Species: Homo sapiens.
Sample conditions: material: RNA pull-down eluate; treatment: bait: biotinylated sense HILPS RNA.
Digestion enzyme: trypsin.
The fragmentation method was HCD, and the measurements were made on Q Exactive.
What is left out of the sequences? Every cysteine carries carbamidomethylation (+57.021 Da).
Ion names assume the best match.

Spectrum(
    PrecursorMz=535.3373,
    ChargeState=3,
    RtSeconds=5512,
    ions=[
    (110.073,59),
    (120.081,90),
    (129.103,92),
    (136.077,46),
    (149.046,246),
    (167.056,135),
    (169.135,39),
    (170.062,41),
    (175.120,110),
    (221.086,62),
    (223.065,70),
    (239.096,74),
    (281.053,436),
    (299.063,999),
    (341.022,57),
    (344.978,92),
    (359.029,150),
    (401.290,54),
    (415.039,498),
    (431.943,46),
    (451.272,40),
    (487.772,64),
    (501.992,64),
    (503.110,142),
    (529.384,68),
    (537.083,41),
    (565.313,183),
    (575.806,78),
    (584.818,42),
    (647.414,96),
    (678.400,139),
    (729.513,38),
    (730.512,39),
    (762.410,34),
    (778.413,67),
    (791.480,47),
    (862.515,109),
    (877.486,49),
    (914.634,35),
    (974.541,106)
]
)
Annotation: [(175.120, "y1 +R"), (401.290, "y3 +LL"), (529.384, "y4 +K"), (762.410, "b7"), (110.073, "imm H")]
Likeliest peptide: TPLHEIALSIKLLR
Match confidence: strong, 90%
Calculated mass: 1602.9821 Da | Error: +5.0 ppm | Intensity explained: 7% | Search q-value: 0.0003 | Protein: ATP-dependent RNA helicase A (DHX9, Q08211) | Species: Homo sapiens | Precursor neutral mass: 1602.990 Da | Residues whose order the peaks leave open: T1-A7, L8-I10